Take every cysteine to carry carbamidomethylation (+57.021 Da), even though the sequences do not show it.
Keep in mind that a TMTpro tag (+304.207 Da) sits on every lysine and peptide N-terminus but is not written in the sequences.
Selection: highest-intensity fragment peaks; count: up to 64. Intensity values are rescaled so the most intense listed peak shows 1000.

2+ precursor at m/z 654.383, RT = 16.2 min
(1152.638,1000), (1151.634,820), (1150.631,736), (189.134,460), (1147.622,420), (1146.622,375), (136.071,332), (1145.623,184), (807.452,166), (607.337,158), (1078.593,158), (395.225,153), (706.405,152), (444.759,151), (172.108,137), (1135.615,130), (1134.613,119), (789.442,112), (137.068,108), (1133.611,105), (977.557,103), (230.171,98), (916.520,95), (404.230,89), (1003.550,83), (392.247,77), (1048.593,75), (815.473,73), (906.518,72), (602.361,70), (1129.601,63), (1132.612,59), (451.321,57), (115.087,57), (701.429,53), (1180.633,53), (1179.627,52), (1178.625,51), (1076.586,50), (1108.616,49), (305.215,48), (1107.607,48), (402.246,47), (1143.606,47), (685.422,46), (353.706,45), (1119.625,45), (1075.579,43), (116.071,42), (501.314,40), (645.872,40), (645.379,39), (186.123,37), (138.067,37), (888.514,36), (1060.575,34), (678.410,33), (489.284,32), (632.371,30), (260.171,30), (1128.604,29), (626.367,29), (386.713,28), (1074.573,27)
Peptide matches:
- STNVTVAAAR[Methyl] [90%]
Modified residues: methylation on R10
Calculated mass: 1306.7530 Da
Intensity explained: 26%
Bond coverage: 9 of 9
Source protein: DBIRD complex subunit ZNF326 (ZNF326, Q5BKZ1)
Location: 226-235
Observed mass: 1306.751 Da
Order not shown by the fragments: none
Ions assigned:
(1152.638,1000) <unassigned>, (1151.634,820) <unassigned>, (1150.631,736) <unassigned>, (189.134,460) <y1+>, (1147.622,420) <unassigned>, (1146.622,375) <unassigned>, (136.071,332) <unassigned>, (1145.623,184) <unassigned>, (807.452,166) <b5+>, (607.337,158) <b3+>, (1078.593,158) <unassigned>, (395.225,153) <unassigned>, (706.405,152) <b4+>, (444.759,151) <unassigned>, (172.108,137) <y1-NH3+>, (1135.615,130) <unassigned>, (1134.613,119) <unassigned>, (789.442,112) <b5-H2O+>, (137.068,108) <unassigned>, (1133.611,105) <unassigned>, (977.557,103) <b7+>, (230.171,98) <unassigned>, (916.520,95) <y9+>, (404.230,89) <unassigned>, (1003.550,83) <unassigned>, (392.247,77) <b1+>, (1048.593,75) <b8+>, (815.473,73) <y8+>, (906.518,72) <b6+>, (602.361,70) <y6+>, (1129.601,63) <unassigned>, (1132.612,59) <unassigned>, (451.321,57) <unassigned>, (115.087,57) <unassigned>, (701.429,53) <y7+>, (1180.633,53) <unassigned>, (1179.627,52) <unassigned>, (1178.625,51) <unassigned>, (1076.586,50) <unassigned>, (1108.616,49) <unassigned>, (305.215,48) <tag ion>, (1107.607,48) <unassigned>, (402.246,47) <y4+>, (1143.606,47) <unassigned>, (685.422,46) <unassigned>, (353.706,45) <unassigned>, (1119.625,45) <b9+>, (1075.579,43) <unassigned>, (116.071,42) <unassigned>, (501.314,40) <y5+>, (645.872,40) <prec-NH3++>, (645.379,39) <prec-H2O++>, (186.123,37) <unassigned>, (138.067,37) <unassigned>, (888.514,36) <b6-H2O+>, (1060.575,34) <unassigned>, (678.410,33) <a4+>, (489.284,32) <unassigned>, (632.371,30) <unassigned>, (260.171,30) <y2+>, (1128.604,29) <unassigned>, (626.367,29) <unassigned>, (386.713,28) <unassigned>, (1074.573,27) <unassigned>

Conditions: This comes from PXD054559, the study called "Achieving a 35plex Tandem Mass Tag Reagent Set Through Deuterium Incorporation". The sample material stems from Homo sapiens. Protease used: trypsin. Dissociation method: HCD.